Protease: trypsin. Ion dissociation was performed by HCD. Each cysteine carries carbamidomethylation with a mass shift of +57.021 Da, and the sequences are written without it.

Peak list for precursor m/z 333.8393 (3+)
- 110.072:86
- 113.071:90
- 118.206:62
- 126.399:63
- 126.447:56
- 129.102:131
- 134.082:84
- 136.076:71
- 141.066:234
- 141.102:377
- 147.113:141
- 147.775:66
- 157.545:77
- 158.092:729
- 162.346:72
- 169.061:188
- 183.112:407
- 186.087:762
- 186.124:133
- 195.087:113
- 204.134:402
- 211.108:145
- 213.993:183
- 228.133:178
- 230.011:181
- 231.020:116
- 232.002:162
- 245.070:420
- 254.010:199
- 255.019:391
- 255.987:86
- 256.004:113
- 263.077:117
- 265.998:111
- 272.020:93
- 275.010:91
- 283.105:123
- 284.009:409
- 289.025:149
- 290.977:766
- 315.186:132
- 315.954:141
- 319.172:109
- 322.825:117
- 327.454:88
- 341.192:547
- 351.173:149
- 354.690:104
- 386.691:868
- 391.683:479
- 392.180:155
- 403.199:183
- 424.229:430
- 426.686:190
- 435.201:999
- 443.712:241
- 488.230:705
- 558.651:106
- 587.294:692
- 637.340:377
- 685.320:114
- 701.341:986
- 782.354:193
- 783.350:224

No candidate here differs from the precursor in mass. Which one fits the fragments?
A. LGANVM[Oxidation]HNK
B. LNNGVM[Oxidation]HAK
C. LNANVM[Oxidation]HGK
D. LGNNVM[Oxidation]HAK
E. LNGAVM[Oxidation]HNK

C, i.e. LNANVM[Oxidation]HGK. The b and y ion matches total 2 for A, 6 for B, 10 for C, 4 for D and 4 for E.

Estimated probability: 0.99
Ions assigned:
mz,ion
110.072,immonium H
129.102,y1-H2O
147.113,y1
186.124,y2-H2O
204.134,y2
211.108,b2-NH3
228.133,b2
319.172,y6-CH4SO++
341.192,y3
351.173,y6++
354.690,y7-CH4SO++
386.691,y7++
424.229,y4-CH4SO
435.201,y8-NH3++
443.712,y8++
488.230,y4
587.294,y5
637.340,y6-CH4SO
701.341,y6